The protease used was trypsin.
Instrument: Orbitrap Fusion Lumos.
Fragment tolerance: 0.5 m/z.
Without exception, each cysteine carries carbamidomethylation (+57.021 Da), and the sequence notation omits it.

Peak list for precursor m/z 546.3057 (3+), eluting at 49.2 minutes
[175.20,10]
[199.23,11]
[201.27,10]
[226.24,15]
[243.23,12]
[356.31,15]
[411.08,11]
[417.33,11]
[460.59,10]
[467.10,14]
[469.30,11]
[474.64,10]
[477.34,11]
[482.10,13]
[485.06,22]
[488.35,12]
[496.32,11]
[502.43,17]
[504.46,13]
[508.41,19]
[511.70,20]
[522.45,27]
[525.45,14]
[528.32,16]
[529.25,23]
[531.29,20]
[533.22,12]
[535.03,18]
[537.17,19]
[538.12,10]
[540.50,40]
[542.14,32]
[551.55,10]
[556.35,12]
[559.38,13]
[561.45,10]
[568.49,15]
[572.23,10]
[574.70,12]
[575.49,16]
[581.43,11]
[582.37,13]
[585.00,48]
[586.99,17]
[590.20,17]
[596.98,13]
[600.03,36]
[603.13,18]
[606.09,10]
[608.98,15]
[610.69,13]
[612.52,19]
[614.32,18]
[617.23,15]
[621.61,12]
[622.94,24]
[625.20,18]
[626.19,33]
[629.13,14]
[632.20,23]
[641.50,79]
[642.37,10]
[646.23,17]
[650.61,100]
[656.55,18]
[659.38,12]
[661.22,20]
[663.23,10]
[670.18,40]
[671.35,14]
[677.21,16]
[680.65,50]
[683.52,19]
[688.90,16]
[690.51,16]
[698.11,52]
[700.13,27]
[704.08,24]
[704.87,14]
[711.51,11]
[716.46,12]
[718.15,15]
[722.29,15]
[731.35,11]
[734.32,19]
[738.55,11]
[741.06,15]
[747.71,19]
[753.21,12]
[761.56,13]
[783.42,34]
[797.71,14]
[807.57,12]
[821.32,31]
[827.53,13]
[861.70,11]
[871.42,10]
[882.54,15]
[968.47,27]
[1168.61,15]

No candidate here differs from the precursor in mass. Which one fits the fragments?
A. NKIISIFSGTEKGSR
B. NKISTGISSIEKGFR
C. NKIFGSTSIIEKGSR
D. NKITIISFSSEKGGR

The peptide is NKIISIFSGTEKGSR (A). The b and y ion matches total 18 for A, 6 for B, 10 for C and 11 for D.

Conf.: 0.99
Assignments:
y1+ 175.20
b2+ 243.23
b3+ 356.31
b4+ 469.30
y9++ 485.06
b10++ 531.29
p-H2O+++ 540.50
b5+ 556.35
y11++ 585.00
y12++ 641.50
y6+ 677.21
y13++ 698.11
y7+ 734.32
y8+ 821.32
y9+ 968.47
y11+ 1168.61